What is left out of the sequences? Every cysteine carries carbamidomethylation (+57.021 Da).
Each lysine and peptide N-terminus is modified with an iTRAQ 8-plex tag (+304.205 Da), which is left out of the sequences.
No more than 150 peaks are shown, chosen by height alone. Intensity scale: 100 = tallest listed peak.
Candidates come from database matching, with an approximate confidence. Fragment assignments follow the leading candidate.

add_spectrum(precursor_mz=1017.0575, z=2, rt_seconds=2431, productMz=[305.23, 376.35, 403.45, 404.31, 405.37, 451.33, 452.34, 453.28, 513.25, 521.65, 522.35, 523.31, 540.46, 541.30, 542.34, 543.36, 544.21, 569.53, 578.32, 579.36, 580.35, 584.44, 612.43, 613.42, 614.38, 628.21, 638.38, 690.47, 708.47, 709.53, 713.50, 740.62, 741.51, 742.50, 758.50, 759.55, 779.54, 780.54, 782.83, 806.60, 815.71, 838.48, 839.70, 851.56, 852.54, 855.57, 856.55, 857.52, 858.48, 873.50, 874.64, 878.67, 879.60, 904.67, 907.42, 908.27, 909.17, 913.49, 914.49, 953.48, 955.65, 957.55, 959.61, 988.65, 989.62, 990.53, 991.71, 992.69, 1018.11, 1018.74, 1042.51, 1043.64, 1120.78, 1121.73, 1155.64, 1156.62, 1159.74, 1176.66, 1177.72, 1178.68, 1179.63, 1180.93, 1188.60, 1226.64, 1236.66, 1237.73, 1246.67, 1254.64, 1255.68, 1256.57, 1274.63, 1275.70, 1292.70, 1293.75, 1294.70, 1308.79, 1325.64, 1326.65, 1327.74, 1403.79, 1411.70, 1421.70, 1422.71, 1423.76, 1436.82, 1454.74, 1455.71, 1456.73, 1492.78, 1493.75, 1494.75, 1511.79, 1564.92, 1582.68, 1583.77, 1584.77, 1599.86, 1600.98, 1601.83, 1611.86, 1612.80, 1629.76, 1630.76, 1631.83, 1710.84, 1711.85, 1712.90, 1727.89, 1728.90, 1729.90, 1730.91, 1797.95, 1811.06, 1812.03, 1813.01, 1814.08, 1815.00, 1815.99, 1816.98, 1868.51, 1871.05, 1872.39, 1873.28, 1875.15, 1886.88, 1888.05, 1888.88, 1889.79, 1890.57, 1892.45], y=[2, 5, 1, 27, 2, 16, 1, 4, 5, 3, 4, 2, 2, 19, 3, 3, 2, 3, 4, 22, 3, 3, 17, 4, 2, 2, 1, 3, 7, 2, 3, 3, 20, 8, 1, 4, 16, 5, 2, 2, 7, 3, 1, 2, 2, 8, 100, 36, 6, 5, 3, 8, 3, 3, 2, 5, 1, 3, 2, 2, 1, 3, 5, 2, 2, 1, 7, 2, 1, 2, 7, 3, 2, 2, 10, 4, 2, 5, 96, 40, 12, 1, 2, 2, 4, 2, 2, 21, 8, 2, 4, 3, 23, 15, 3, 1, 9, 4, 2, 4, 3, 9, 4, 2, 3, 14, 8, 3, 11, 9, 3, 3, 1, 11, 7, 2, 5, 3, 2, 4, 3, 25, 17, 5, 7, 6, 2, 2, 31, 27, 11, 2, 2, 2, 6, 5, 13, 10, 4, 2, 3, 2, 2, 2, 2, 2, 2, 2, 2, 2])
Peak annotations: 451.33 = y1, 522.35 = y2, 579.36 = y3, 708.47 = y4, 779.54 = y5, 878.67 = y6, 991.71 = y7, 1120.78 = y8, 1177.72 = y9, 1292.70 = y10, 1421.70 = y11, 1492.78 = y12, 1629.76 = y13, 404.31 = b1, 541.30 = b2, 612.43 = b3, 741.51 = b4, 856.55 = b5, 913.49 = b6, 1042.51 = b7, 1155.64 = b8, 1254.64 = b9, 1325.64 = b10, 1454.74 = b11, 1511.79 = b12, 1582.68 = b13, 690.47 = y4-18, 1274.63 = y10-18, 1403.79 = y11-18, 1611.86 = y13-18, 838.48 = b5-18, 1236.66 = b9-18, 1436.82 = b11-18, 376.35 = a1, 584.44 = a3, 713.50 = a4, 1226.64 = a9, 405.37 = b1 13C, 452.34 = y1 13C, 542.34 = b2 13C, 580.35 = y3 13C, 613.42 = b3 13C, 709.53 = y4 13C, 742.50 = b4 13C, 780.54 = y5 13C, 857.52 = b5 13C, 879.60 = y6 13C, 914.49 = b6 13C, 992.69 = y7 13C, 1043.64 = b7 13C, 1121.73 = y8 13C, 1156.62 = b8 13C, 1178.68 = y9 13C, 1255.68 = b9 13C, 1293.75 = y10 13C, 1326.65 = b10 13C, 1422.71 = y11 13C, 1455.71 = b11 13C, 1583.77 = b13 13C, 1630.76 = y13 13C
Call: VHAEN(deam)GELVAEGAK
Estimated probability: 99%
Monoisotopic mass: 2032.1050 Da; Error: -2.3 ppm; Explained intensity: 68%; Bonds covered: 13 of 13; Protein match: Dihydropyrimidinase-related protein 5 (Dpysl5, Q9JHU0); Observed mass: 2032.100 Da

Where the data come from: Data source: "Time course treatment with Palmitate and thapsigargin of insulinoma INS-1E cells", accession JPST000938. This sample is of Rattus rattus origin. Sample conditions: material: INS-1E insulinoma cells; strain: INS-1E. The digesting enzyme was trypsin. Precursors were fragmented using CID; instrument: LTQ Orbitrap Velos. The fragment scans are low resolution (about ±0.5 m/z).